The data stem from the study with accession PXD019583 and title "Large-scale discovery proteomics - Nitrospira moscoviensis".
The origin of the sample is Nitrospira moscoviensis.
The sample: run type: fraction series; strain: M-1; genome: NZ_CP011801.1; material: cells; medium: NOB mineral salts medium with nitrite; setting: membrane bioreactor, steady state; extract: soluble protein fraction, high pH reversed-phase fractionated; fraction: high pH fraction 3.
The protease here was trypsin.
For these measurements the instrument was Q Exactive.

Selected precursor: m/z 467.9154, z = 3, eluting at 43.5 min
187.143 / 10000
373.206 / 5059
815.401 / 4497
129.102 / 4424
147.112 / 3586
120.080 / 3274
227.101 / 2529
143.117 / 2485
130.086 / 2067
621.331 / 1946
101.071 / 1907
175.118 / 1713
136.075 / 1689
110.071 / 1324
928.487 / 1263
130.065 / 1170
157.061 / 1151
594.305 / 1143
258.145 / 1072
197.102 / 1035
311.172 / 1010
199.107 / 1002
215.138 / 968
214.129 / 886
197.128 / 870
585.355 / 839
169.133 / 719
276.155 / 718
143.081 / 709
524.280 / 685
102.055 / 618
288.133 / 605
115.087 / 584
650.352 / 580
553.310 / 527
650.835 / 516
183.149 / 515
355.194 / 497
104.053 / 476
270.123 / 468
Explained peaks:
- 102.055: imm E
- 120.080: imm F
- 129.102: y1-H2O
- 130.086: y1-NH3
- 147.112: y1
- 187.143: a2
- 197.128: b2-H2O
- 199.107: internal PE-CO
- 214.129: internal GR
- 215.138: b2
- 227.101: internal PE
- 258.145: y2-H2O
- 276.155: y2
- 355.194: y3-H2O
- 373.206: y3
- 594.305: y10 2+
Best match: TLGRPIEFDPEK
Match confidence: 90%
Mods: none
Elemental formula: C63H100N16O20
Theoretical neutral mass: 1400.7300 Da
Mass error: -4.0 ppm
Explained intensity: 58%
Cleavages seen: 4 of 11
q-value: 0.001
Order not shown by the fragments: T1-L2, G3-D9